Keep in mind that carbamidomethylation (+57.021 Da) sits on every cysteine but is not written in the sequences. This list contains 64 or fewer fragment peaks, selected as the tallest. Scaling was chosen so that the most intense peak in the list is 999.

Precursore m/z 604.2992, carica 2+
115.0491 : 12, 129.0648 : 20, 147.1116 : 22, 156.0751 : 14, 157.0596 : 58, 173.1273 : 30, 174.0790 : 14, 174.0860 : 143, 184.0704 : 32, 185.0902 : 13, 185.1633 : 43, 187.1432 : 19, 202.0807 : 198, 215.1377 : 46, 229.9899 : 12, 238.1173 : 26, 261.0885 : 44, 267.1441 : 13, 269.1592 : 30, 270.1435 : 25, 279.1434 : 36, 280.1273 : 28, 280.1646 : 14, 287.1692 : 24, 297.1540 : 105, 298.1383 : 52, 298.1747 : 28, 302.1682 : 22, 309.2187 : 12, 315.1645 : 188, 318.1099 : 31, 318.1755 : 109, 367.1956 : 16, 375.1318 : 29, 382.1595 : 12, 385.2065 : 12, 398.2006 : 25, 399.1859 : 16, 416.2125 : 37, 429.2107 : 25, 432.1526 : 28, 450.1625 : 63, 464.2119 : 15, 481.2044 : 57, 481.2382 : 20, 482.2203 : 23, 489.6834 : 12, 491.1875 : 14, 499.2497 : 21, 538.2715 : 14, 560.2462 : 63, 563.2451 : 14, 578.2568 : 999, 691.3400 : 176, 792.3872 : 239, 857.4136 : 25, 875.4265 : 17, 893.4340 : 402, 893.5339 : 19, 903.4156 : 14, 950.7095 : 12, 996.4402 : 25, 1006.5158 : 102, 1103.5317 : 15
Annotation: 115.0491 internal-GG, 147.1116 y1, 174.0860 a2, 184.0704 b2-H2O, 187.1432 internal-LT-CO, 202.0807 b2, 215.1377 internal-LT, 261.0885 internal-PM[Dioxidation], 287.1692 a3, 297.1540 b3-H2O, 298.1383 b3-NH3, 302.1682 internal-SLT, 315.1645 b3, 318.1099 internal-PM[Dioxidation]G, 318.1755 y4, 375.1318 internal-PM[Dioxidation]GG, 398.2006 b4-H2O, 399.1859 b4-NH3, 416.2125 b4, 432.1526 internal-PM[Dioxidation]GGG, 481.2044 y5, 499.2497 b5-H2O, 538.2715 y11-H2O++, 578.2568 y6, 691.3400 y7, 792.3872 y8, 875.4265 y9-H2O, 893.4340 y9, 1006.5158 y10
Rank 1: NSLTTLPM[Dioxidation]GGGK
Estimated confidence: highly likely
Elemental formula: C49H86N14O19S
Precursor mass error: -6.3 ppm
Matched intensity: 80%
From protein: Glutamate dehydrogenase (Fjoh_0708, A5FM33)
Species: Flavobacterium johnsoniae
Measured neutral mass: 1206.584 Da

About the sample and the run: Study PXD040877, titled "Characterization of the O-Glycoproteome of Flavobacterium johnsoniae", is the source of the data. The sample was sourced from Flavobacterium johnsoniae UW101. Conditions of this sample: strain: UW101; material: soluble fraction; extract: SDS-PAGE gel bands, trypsin digest. Digestion protease: trypsin. Instrument for these spectra: Orbitrap Fusion Lumos.